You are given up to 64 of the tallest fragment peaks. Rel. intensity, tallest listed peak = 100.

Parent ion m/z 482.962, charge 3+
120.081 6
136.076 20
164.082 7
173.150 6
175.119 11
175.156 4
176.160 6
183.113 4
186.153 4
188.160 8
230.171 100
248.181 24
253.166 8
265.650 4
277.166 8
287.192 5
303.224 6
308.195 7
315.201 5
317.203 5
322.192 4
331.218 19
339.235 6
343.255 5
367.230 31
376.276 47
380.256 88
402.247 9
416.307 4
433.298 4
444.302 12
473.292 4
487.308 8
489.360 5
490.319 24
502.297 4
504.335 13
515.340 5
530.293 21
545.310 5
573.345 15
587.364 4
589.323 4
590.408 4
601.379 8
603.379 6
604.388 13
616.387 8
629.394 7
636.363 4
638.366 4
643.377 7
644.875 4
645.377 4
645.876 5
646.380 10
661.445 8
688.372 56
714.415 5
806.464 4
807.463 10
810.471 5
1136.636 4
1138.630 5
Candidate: (+229.16)-TIEDLRNK(+229.16), secure, 99%
Elemental formula: C57[13C]8H113N15[15N]2O19
Backbone bonds with an ion: 6 of 7
Annotated peaks: 230.171 is cleaved tag; 303.224 is a(1); 315.201 is y(3)-NH3^2; 331.218 is b(1); 376.276 is y(1); 380.256 is y(4)^2; 416.307 is a(2); 444.302 is b(2); 473.292 is y(2)-NH3; 490.319 is y(2); 573.345 is b(3); 629.394 is y(3)-NH3; 688.372 is b(4)

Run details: Organism: Mus musculus. Proteins were subjected to digestion with trypsin. Tandem mass spectra were obtained on Orbitrap Fusion Lumos.